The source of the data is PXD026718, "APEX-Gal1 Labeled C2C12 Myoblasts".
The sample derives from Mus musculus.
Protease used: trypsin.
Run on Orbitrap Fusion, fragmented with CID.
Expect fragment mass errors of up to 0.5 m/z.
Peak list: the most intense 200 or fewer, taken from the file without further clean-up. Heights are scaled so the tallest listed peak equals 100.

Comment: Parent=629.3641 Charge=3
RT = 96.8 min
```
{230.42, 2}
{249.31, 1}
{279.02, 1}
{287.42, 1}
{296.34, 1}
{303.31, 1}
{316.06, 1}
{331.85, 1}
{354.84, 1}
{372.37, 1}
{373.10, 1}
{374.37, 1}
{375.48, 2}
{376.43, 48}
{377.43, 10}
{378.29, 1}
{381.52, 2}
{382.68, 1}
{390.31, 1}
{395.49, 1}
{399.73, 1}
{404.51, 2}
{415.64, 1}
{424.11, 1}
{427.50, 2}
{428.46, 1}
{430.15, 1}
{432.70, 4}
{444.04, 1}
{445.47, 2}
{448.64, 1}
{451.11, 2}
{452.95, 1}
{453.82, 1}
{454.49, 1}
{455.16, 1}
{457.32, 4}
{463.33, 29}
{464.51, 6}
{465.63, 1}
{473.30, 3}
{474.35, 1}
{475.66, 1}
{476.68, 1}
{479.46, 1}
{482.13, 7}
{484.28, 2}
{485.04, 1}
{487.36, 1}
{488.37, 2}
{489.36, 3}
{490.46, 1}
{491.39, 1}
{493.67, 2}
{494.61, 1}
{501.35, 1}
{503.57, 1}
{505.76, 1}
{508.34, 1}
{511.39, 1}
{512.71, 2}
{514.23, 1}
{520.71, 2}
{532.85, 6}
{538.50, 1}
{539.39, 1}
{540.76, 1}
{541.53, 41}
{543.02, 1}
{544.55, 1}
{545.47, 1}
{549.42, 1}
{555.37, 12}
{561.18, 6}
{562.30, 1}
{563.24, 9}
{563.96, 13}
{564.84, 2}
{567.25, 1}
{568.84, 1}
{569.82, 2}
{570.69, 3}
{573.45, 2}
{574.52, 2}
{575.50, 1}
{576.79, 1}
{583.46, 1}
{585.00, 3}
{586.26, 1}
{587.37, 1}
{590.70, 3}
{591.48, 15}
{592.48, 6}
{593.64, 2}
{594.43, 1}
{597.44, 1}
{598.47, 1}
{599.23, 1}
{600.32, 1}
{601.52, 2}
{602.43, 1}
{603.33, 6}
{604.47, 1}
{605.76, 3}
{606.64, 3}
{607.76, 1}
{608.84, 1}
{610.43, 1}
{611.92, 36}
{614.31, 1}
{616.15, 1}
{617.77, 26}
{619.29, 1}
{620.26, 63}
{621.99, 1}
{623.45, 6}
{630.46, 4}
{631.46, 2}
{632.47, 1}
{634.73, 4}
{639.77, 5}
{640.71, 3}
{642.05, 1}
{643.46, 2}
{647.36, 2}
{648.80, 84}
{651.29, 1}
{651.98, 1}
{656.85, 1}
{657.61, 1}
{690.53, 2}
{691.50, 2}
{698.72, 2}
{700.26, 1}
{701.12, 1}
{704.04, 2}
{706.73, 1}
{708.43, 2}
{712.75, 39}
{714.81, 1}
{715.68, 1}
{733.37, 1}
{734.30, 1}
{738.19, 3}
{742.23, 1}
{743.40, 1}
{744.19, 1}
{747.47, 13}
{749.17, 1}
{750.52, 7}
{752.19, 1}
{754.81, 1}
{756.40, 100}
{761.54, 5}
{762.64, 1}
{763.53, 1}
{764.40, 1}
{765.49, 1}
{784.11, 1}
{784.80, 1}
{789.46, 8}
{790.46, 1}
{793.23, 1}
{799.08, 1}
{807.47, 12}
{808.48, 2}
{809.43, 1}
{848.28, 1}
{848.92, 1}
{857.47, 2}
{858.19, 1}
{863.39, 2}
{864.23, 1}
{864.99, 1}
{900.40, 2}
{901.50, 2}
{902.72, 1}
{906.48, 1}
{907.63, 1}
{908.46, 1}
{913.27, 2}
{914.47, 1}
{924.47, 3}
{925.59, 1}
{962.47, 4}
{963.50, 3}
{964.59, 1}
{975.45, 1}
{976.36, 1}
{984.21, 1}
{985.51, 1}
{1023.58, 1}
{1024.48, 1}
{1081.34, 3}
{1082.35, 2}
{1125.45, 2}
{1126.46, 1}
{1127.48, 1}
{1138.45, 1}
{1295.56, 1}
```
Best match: K(+229.16)ENYVVYLGQSK(+229.16), highly likely, 90%
PTMs: a TMT 6/10/11-plex tag on K1 and a TMT 6/10/11-plex tag on K12 | Chemical formula: C81[13C]8H142N18[15N]2O24 | Theoretical neutral mass: 1885.0715 Da | Matched intensity: 51% | Cleavages seen: 7 of 11 | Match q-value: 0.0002 | Species: Mus musculus | Neutral mass: 1885.070 Da | Order not shown by the fragments: K1-V5
Interpreted peaks: 376.43: y_1; 377.43: y_1 iso1; 381.52: y_5^2; 445.47: y_2-H2O; 463.33: y_2; 464.51: y_2 iso1; 482.13: b_6^2; 512.71: y_7^2; 563.24: b_7^2; 591.48: y_3; 592.48: y_3 iso1; 620.26: b_8^2; 648.80: b_9^2; 712.75: b_10^2; 756.40: b_11^2; 761.54: y_5; 762.64: y_5 iso1